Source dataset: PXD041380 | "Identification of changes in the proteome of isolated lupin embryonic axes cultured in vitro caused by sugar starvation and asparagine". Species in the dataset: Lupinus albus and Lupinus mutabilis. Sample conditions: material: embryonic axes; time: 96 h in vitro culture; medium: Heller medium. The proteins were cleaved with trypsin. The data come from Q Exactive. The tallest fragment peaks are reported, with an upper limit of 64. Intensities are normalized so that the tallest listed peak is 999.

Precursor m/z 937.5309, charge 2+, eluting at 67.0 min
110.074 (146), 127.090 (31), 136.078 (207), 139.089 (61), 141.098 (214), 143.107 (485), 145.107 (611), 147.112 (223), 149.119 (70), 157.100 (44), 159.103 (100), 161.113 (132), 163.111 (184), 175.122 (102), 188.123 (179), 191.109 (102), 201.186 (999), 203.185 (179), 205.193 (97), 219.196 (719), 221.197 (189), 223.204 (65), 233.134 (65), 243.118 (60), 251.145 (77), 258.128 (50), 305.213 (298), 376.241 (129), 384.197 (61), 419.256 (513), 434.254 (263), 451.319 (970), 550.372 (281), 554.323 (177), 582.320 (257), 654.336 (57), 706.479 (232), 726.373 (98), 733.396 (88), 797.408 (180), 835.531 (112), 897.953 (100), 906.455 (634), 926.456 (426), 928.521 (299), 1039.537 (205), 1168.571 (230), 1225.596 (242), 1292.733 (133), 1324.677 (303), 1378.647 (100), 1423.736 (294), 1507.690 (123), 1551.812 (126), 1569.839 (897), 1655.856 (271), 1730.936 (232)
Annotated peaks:
| m/z | ion |
|---|---|
| 136.078 | Imm-Y |
| 305.213 | cleaved tag |
| 419.256 | b1 |
| 451.319 | y1 |
| 554.323 | a2 |
| 582.320 | b2 |
| 706.479 | y4 |
| 726.373 | b4 |
| 797.408 | b5 |
| 835.531 | y5 |
| 926.456 | b6 |
| 928.521 | p-H2O²⁺ |
| 1039.537 | b7 |
| 1168.571 | b8 |
| 1225.596 | b9 |
| 1292.733 | y10 |
| 1324.677 | b10 |
| 1423.736 | b11 |
Peptide call: (+304.21)-NYSGAELEGVVK(+304.21)
P(correct): 0.99
Other contenders: nothing close
Modified residues: an iTRAQ 8-plex tag on the N-terminus and an iTRAQ 8-plex tag on K12 | Precursor error: +3.5 ppm | Backbone bonds with an ion: 10 of 11 | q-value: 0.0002 | Neutral mass: 1873.047 Da | Residues the ladder does not order: S3-G4